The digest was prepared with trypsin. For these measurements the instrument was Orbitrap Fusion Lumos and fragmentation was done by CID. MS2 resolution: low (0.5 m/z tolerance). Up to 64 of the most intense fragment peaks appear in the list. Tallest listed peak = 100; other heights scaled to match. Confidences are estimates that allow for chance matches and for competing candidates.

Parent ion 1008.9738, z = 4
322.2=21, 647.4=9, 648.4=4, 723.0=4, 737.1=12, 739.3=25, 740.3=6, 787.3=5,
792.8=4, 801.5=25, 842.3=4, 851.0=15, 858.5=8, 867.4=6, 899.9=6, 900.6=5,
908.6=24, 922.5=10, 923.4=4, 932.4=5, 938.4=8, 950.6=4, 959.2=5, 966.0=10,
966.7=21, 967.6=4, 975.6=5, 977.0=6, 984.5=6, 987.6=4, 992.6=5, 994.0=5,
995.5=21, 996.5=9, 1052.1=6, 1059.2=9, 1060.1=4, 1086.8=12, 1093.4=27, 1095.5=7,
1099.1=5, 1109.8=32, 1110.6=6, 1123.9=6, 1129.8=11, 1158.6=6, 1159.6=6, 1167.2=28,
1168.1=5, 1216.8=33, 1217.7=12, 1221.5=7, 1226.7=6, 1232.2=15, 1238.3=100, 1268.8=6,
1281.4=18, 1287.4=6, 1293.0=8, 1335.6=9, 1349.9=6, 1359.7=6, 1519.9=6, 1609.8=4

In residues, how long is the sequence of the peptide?
31 residues.

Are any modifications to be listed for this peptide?
Yes, record a TMT 6/10/11-plex tag on the N-terminus, carbamidomethylation on C2, carbamidomethylation on C21 and a TMT 6/10/11-plex tag on K25.

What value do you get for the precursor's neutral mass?
The calculation (m/z − 1.00728) × 4 returns 4031.866 Da.

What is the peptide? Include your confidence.
(tmt)-YC(cam)ADQQPENHEVDTSVSGAGC(cam)TTYK(tmt)EPLDFR (confidence 0.99)

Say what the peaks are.
322.2 -> y2, 647.4 -> y5, 858.5 -> y12(2+), 922.5 -> y14(2+), 966.0 -> y15(2+), 1059.2 -> y17(2+), 1109.8 -> y18(2+), 1167.2 -> y19(2+), 1216.8 -> y20(2+), 1281.4 -> y21(2+), 1349.9 -> y22(2+), 938.4 -> y23(3+), 1519.9 -> y25(2+), 739.3 -> b4, 867.4 -> b5, 995.5 -> b6, 1221.5 -> b8, 1335.6 -> b9, 737.1 -> b10(2+), 801.5 -> b11(2+), 851.0 -> b12(2+), 908.6 -> b13(2+), 959.2 -> b14(2+), 1052.1 -> b16(2+), 1095.5 -> b17(2+), 1159.6 -> b19(2+), 1129.8 -> b26(3+), 1238.3 -> b29(3+), 1086.8 -> b25(3+) or b17-H2O(2+), 648.4 -> y5+i, 740.3 -> b4+i, 996.5 -> b6+i

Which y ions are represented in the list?
y2, y5, y12, y14, y15, y17, y18, y19, y20, y21, y22, y23 and y25.